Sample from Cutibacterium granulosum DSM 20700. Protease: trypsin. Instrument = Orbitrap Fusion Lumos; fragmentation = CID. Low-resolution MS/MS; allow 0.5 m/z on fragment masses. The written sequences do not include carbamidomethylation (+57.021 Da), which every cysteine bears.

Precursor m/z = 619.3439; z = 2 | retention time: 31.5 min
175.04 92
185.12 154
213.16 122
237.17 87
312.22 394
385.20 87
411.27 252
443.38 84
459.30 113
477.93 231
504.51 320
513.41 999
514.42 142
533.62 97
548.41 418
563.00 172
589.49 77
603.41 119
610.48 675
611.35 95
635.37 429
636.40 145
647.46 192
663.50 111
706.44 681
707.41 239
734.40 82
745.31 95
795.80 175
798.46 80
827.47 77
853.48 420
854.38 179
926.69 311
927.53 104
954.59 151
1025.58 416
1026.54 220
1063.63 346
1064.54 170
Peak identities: y_1 (175.04) | a_2 (185.12) | b_2 (213.16) | y_2 (312.22) | b_4 (385.20) | y_3 (411.27) | y_8^2+ (477.93) | y_9^2+ (513.41) | y_4 (548.41) | y_10^2+ (563.00) | b_6 (603.41) | parent-H2O^2+ (610.48) | y_5 (635.37) | y_5 isotope (636.40) | y_6 (706.44) | y_6 isotope (707.41) | b_8 (827.47) | y_7 (853.48) | y_7 isotope (854.38) | b_9 (926.69) | b_9 isotope (927.53) | y_8 (954.59) | y_9 (1025.58) | y_9 isotope (1026.54) | b_10 (1063.63) | b_10 isotope (1064.54)
Best candidate: IVATFASHVHR
Estimated confidence: 99%
PTMs: none; Calculated mass: 1236.6727 Da; Precursor mass error: +0.4 ppm; Share of listed intensity explained: 81%; Bond coverage: 10 of 10; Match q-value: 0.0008; Measured neutral mass: 1236.673 Da; Residues whose order the peaks leave open: none